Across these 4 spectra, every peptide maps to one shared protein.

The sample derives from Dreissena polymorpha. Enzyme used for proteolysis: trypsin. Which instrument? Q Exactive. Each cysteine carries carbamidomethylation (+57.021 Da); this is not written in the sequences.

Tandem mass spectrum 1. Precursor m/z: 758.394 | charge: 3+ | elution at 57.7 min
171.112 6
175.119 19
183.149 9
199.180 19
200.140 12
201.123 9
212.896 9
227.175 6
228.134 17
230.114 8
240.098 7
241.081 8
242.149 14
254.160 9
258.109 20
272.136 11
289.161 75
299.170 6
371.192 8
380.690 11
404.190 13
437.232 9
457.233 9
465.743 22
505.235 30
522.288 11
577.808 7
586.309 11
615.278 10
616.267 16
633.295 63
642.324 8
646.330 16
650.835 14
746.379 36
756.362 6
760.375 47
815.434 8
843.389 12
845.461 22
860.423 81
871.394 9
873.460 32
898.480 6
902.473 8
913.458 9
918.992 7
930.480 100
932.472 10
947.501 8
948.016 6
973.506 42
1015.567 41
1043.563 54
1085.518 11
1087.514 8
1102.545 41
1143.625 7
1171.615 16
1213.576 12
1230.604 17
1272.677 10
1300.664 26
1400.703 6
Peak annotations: {"internal LG": 171.11, "y1": 175.12, "internal NL-CO": 200.14, "internal NL": 228.13, "internal TQ": 230.11, "internal QE-H2O": 240.10, "internal LQ": 242.15, "b2": 254.16, "internal QE": 258.11, "y2-NH3": 272.14, "y2": 289.16, "internal GLQ": 299.17, "internal LQE": 371.19, "b6^2+": 380.69, "y3": 404.19, "b7^2+": 437.23, "b8-NH3^2+": 457.23, "b8^2+": 465.74, "y4": 505.24, "b9^2+": 522.29, "b10^2+": 586.31, "y5-H2O": 615.28, "y5-NH3": 616.27, "y5": 633.30, "b11-NH3^2+": 642.32, "b5": 646.33, "b11^2+": 650.84, "y6": 746.38, "b6": 760.38, "y7-NH3": 843.39, "a7": 845.46, "y7": 860.42, "b7": 873.46, "b8-NH3": 913.46, "b8": 930.48, "y8": 973.51, "a9": 1015.57, "b9": 1043.56, "y9-NH3": 1085.52, "y9": 1102.55, "a10": 1143.63, "b10": 1171.62, "y10-NH3": 1213.58, "y10": 1230.60, "a11": 1272.68, "b11": 1300.66, "y12": 1400.70}
Sequence: RPYTQNLGLQELNIQTDNR
ID confidence: 99%

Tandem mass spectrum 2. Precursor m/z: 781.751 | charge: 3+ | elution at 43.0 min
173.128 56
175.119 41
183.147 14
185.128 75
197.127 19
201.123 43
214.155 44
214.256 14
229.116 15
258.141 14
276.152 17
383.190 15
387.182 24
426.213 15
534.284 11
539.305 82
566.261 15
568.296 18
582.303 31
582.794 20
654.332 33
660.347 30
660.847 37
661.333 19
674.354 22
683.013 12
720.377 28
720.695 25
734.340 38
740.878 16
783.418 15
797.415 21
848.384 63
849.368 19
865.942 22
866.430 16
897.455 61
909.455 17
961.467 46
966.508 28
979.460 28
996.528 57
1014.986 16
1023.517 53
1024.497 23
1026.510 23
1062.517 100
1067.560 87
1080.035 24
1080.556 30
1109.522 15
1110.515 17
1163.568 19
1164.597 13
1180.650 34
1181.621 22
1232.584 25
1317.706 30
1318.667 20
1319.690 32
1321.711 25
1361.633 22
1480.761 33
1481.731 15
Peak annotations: {"y1": 175.12, "b2": 185.13, "internal DL-CO": 201.12, "internal DL": 229.12, "y3": 426.21, "y9^2+": 534.28, "y4": 539.31, "b10^2+": 582.30, "y5": 654.33, "b12^2+": 674.35, "y18^3+": 720.38, "y12^2+": 740.88, "y13^2+": 797.42, "y7": 897.46, "y16^2+": 966.51, "y8": 996.53, "y17-NH3^2+": 1014.99, "y17^2+": 1023.52, "y9": 1067.56, "y10": 1180.65, "y11": 1317.71, "y12": 1480.76}
Sequence: ALLNNSHLYHLAVDKDLHNR
ID confidence: 99%

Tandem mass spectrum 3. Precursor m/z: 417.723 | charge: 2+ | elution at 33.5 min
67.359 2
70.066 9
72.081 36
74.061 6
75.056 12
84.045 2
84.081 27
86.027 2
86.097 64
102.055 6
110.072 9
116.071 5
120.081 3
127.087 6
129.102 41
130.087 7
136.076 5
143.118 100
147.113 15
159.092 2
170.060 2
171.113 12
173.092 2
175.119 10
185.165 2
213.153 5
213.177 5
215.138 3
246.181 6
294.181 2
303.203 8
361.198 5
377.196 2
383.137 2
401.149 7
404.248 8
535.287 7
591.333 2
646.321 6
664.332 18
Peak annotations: {"imm. V": 72.08, "imm. T": 74.06, "imm. E-H2O": 84.05, "imm. K-NH3": 84.08, "imm. L/I": 86.10, "imm. E": 102.06, "y1-H2O": 129.10, "y1-NH3": 130.09, "a2": 143.12, "y1": 147.11, "b2": 171.11, "y2": 246.18, "y3": 303.20, "y4": 404.25, "y5": 535.29, "y6-H2O": 646.32, "y6": 664.33}
Sequence: GIEMTGVK
ID confidence: 99%

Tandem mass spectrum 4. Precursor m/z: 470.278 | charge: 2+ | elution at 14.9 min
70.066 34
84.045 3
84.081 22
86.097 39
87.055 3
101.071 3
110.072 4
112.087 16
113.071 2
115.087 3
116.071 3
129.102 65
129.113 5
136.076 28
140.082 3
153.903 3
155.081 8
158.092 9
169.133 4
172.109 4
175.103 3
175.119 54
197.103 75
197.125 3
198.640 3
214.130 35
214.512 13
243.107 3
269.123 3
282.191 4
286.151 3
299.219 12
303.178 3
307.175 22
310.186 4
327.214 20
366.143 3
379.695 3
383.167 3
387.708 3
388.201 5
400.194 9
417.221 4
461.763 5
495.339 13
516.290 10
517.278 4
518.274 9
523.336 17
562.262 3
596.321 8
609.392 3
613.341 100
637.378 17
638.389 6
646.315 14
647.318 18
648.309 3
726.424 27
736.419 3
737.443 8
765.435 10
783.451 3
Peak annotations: {"imm. P": 70.07, "imm. Q-NH3": 84.05, "imm. L/I": 86.10, "imm. N": 87.06, "imm. Q": 101.07, "imm. R-NH3": 112.09, "imm. R": 129.11, "y1-NH3": 158.09, "y1": 175.12, "b2-NH3": 197.10, "b2": 214.13, "internal NQ": 243.11, "y2-NH3": 286.15, "a3": 299.22, "y2": 303.18, "y5^2+": 307.18, "b3-NH3": 310.19, "b3": 327.21, "y3-NH3": 400.19, "y3": 417.22, "prec-NH3^2+": 461.76, "a5": 495.34, "y4": 516.29, "b5": 523.34, "y5-NH3": 596.32, "y5": 613.34, "b6": 637.38, "y6": 726.42, "a7": 737.44, "b7": 765.44}
Sequence: GRIPVNQR
ID confidence: 99%

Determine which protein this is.
Dihydrolipoyl dehydrogenase (DPMN_117738, A0A9D4GJK4).

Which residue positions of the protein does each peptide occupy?
ALLNNSHLYHLAVDKDLHNR (88-107), GIEMTGVK (108-115), RPYTQNLGLQELNIQTDNR (313-331), GRIPVNQR (332-339).

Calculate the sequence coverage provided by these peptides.
Coverage: 55 of 506 residues, 11%.